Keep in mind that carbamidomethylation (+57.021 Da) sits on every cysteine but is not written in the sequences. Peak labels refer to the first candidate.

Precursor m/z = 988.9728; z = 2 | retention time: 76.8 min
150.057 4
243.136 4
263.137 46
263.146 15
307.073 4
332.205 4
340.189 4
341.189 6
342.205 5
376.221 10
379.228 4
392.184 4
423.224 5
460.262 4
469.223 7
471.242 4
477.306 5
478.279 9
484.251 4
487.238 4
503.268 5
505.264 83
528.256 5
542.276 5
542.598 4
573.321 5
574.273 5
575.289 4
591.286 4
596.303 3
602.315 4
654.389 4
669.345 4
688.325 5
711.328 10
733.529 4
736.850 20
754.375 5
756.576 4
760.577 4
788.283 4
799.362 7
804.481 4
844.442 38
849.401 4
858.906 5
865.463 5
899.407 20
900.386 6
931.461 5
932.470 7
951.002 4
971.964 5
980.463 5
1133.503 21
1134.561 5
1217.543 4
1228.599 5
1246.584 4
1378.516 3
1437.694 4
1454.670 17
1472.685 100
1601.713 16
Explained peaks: y5 (596.303), y6 (711.328), y8 (899.407), y10 (1133.503), y11 (1246.584), y12 2+ (688.325), y13 (1472.685), y13 2+ (736.850), y14 (1601.713), b2 (263.137), b3 (376.221), b4 (505.264), b5 (602.315), b7 (844.442), b8 (931.461), y11-H2O (1228.599), y13-H2O (1454.670), y15-NH3 2+ (849.401), precursor-NH3 2+ (980.463)
Putative peptide: YVLEPEISFTSDNSFTK (confidence 0.99)
Molecular formula: C90H133N19O31
Precursor error: -5.3 ppm
Intensity explained: 65%
Bonds covered: 10 of 16
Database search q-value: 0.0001
Stretches of unproven order: Y1-V2, T10-S11, N13-K17

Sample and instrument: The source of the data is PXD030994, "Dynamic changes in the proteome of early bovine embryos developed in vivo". organism=Bos taurus. Protease used: trypsin. Mass spectrometer used: timsTOF Pro.